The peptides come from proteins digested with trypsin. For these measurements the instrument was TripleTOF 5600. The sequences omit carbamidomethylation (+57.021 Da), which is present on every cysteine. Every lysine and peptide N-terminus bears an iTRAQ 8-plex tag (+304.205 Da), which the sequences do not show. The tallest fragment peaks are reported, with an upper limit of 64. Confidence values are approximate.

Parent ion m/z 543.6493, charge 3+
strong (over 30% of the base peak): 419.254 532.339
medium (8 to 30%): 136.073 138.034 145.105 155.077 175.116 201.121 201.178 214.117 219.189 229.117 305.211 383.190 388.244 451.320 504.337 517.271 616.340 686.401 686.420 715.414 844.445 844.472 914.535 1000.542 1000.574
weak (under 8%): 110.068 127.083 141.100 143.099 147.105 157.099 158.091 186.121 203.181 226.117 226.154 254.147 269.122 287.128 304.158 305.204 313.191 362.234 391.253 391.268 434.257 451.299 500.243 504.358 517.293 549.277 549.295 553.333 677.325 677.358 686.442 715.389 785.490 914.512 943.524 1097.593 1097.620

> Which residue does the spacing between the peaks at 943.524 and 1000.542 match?
The gap amounts to 57.018; the matching residue is glycine (G) at residue mass 57.021.

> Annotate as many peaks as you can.
175.116 -> y1 +R, 304.158 -> y2 +E, 517.271 -> y4 +NV, 616.340 -> y5 +V, 715.414 -> y6 +V, 844.445 -> y7 +E, 943.524 -> y8 +V, 1000.542 -> y9 +G, 1097.593 -> y10 +P, 549.295 -> y10++, 419.254 -> b1 +N, 532.339 -> b2 +I, 686.420 -> b4 +PG, 785.490 -> b5 +V, 914.535 -> b6 +E, 158.091 -> y1-NH3, 500.243 -> y4-NH3, 391.268 -> a1, 504.337 -> a2, 157.099 -> GV internal, 201.121 -> VE-CO internal, 214.117 -> VN internal, 229.117 -> VE internal, 254.147 -> PGV internal, 383.190 -> PGVE internal, 305.211 -> cleaved tag

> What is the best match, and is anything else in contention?
NIPGVEVVNVER - 99%

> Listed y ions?
y1, y2, y4, y5, y6, y7, y8, y9 and y10.